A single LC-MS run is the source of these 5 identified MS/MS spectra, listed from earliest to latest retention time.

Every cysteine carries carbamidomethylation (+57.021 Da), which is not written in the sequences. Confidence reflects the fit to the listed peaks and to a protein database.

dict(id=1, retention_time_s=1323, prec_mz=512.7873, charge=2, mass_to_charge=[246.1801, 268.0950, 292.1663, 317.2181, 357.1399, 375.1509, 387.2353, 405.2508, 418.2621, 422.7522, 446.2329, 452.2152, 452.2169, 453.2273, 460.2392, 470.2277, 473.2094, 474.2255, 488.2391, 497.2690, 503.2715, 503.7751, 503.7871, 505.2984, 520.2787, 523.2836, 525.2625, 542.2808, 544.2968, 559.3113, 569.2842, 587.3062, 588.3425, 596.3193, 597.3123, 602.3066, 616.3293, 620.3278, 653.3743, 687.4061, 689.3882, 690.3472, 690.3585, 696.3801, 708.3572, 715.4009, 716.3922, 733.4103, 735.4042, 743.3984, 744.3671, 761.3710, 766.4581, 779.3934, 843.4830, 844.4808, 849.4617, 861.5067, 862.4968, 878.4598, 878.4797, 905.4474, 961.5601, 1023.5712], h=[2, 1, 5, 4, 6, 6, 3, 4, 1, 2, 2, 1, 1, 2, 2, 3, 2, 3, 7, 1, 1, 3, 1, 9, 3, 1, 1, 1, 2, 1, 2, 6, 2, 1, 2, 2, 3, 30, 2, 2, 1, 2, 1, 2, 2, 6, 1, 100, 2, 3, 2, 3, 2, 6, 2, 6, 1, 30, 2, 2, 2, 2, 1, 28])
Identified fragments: 246.1801 [y2], 292.1663 [b2], 317.2181 [y3], 375.1509 [internal-DSTA], 387.2353 [b3-H2O], 405.2508 [b3], 418.2621 [y4], 503.7871 [parent-H2O(2+)], 505.2984 [y5], 520.2787 [b4], 620.3278 [y6], 690.3472 [b6-H2O], 708.3572 [b6], 715.4009 [y7-H2O], 716.3922 [y7-NH3], 733.4103 [y7], 779.3934 [b7], 844.4808 [y8-NH3], 861.5067 [y8], 878.4598 [b8]
Proposed sequence: YKIDSTAVK 99%

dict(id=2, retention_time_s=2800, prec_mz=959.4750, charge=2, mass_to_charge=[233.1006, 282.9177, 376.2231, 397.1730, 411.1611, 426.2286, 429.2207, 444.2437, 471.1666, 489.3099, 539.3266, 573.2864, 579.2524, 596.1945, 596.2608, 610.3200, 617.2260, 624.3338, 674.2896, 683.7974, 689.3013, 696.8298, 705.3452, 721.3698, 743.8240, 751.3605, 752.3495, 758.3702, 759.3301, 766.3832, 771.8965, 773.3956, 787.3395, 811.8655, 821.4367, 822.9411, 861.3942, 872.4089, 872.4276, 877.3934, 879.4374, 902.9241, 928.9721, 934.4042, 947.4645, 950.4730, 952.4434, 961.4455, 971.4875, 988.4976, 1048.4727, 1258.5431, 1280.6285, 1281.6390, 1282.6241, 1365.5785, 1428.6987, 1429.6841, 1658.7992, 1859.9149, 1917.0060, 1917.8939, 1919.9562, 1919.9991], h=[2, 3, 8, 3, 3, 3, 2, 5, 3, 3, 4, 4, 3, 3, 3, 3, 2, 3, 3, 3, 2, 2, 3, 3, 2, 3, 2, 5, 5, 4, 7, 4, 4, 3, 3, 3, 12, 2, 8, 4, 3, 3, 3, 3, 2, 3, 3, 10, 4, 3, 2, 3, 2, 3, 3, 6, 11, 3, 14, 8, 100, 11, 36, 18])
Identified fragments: 579.2524 [y5-NH3], 596.2608 [y5], 696.8298 [y12-NH3(2+)], 705.3452 [y12(2+)], 721.3698 [b6-H2O], 759.3301 [y6], 872.4089 [y7], 902.9241 [y15(2+)], 947.4645 [b8], 950.4730 [parent-H2O(2+)], 971.4875 [y8], 1280.6285 [y11], 1281.6390 [y11+i]
Proposed sequence: IFTFETAHVLYNYDGK 90%
Likely co-fragmented peptide: YIVLPSDKLEWPEEAK/2 at m/z 959.01, with 376.2231 [b3], 489.3099 [b4], 573.2864 [y5], 1428.6987 [y12]

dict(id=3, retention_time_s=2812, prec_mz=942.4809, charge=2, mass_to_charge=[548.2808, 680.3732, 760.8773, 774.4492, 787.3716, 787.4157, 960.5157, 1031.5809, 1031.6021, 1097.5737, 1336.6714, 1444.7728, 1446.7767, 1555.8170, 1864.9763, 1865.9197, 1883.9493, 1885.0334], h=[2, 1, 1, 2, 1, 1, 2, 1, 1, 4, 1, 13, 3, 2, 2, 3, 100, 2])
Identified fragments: 548.2808 [y4], 774.4492 [y6], 787.3716 [b6], 787.4157 [y13(2+)], 960.5157 [y8], 1097.5737 [y9], 1336.6714 [b11], 1444.7728 [y12], 1555.8170 [y13-H2O], 1883.9493 [parent]
Proposed sequence: YFEPHLHADLLPEFR 90%

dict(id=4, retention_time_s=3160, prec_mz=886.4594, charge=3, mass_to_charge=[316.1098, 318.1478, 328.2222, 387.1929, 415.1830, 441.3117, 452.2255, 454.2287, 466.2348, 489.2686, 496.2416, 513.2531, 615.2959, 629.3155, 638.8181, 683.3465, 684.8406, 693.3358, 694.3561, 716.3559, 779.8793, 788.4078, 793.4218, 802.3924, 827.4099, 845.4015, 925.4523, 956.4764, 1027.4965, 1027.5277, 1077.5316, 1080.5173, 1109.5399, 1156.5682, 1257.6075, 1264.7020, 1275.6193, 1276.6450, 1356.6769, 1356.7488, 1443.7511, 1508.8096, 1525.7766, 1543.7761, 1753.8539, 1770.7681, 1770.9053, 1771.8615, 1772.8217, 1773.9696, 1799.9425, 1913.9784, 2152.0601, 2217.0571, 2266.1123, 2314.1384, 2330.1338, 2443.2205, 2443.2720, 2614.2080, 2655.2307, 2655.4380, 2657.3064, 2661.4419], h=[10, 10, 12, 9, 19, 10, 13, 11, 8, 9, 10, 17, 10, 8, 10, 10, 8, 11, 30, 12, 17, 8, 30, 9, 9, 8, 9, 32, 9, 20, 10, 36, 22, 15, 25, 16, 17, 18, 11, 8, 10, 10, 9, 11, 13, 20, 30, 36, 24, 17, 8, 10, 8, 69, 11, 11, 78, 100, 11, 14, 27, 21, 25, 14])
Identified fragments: 328.2222 [b3], 441.3117 [b4], 779.8793 [y13(2+)], 827.4099 [y14-H2O(2+)], 1080.5173 [y18(2+)], 1156.5682 [y20-H2O(2+)], 1913.9784 [y16], 2217.0571 [y19], 2330.1338 [y20], 2443.2205 [y21]
Proposed sequence: TIIIGDMLELGEESM[Oxidation]KEHQNILK 85% or something unlisted 15%
Likely co-fragmented peptide: DLGEVTEAYVEIYNR/2 at m/z 885.93, with 415.1830 [b4], 452.2255 [y3], 615.2959 [b6], 694.3561 [y5], 793.4218 [y6], 956.4764 [y7], 1257.6075 [y10], 1356.6769 [y11]

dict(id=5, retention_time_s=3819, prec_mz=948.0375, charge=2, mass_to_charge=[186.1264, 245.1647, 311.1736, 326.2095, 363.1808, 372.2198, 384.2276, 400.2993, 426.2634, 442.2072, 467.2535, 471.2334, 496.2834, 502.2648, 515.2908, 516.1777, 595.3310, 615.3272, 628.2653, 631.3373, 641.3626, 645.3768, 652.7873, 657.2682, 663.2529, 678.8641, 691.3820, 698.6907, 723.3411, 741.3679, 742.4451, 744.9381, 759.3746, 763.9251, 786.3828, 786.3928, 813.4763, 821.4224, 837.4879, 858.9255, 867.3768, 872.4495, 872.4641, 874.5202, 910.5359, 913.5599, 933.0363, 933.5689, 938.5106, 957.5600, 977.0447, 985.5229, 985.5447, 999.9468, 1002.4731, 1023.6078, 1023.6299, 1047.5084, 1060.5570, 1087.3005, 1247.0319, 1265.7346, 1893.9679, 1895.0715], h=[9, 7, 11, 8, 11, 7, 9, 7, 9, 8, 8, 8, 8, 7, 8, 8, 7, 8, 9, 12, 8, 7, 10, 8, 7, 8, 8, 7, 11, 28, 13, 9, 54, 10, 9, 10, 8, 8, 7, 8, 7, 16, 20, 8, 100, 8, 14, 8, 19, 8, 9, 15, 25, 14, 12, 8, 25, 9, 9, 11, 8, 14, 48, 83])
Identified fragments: 372.2198 [y4], 502.2648 [b5], 741.3679 [b7-H2O], 742.4451 [y8], 759.3746 [b7], 813.4763 [y9], 872.4495 [b8], 910.5359 [y10], 985.5447 [b9], 1023.6299 [y11], 1265.7346 [y13], 1895.0715 [parent]
Proposed sequence: IGSIMQELLPAGSILGAPK 90%

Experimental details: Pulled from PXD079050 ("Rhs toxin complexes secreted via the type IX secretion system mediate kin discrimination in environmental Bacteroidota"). Sample organism: Chryseobacterium nematophagum. The sample: material: culture supernatant (secreted proteins); time: overnight culture; extract: TCA precipitation. The proteins had been digested by trypsin. Spectra from timsTOF HT.